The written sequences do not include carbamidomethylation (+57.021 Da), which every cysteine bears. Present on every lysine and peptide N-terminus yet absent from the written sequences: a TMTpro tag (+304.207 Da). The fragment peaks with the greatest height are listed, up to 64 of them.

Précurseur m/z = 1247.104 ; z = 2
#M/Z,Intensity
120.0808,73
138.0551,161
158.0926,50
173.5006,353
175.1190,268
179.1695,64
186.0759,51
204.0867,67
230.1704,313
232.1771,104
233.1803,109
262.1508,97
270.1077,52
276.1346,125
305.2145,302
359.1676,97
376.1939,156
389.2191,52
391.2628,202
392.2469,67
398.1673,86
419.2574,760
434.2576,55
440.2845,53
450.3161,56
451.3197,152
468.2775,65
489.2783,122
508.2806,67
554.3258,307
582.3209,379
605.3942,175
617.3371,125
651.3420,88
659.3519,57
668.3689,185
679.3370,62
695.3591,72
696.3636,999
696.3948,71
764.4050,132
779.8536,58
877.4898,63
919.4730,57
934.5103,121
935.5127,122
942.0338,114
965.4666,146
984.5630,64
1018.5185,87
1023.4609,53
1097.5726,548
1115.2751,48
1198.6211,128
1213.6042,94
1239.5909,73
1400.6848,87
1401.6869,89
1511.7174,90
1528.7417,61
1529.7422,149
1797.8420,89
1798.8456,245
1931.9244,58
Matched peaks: 120.0808 = imm F | 158.0926 = y1-NH3 | 175.1190 = y1 | 262.1508 = y2 | 270.1077 = PGD internal | 276.1346 = FQ internal | 305.2145 = whole tag | 359.1676 = y3-NH3 | 376.1939 = y3 | 389.2191 = IFQ internal | 391.2628 = a1 | 398.1673 = PGDQ internal | 419.2574 = b1 | 489.2783 = y4 | 554.3258 = a2 | 582.3209 = b2 | 617.3371 = y5 | 668.3689 = a3 | 679.3370 = b3-NH3 | 696.3636 = b3 | 764.4050 = y6 | 877.4898 = y7 | 934.5103 = y8 | 935.5127 = y8 M+1 | 965.4666 = b6 | 1097.5726 = y9 | 1400.6848 = y12 | 1401.6869 = y12 M+1 | 1511.7174 = y13-NH3 | 1528.7417 = y13 | 1797.8420 = y16
Putative peptide: NYNPGDQSTDYGIFQINSR
Assignment confidence: confident
Modified residues: only the fixed ones
Chemical formula: C102[13C]7H162N28[15N]2O37
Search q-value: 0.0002

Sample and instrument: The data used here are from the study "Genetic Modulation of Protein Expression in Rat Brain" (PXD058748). Organism(s): Rattus norvegicus. Sample details: material: whole brain. Peptides were produced with trypsin as the protease. Recorded with HCD fragmentation (instrument: Orbitrap Fusion).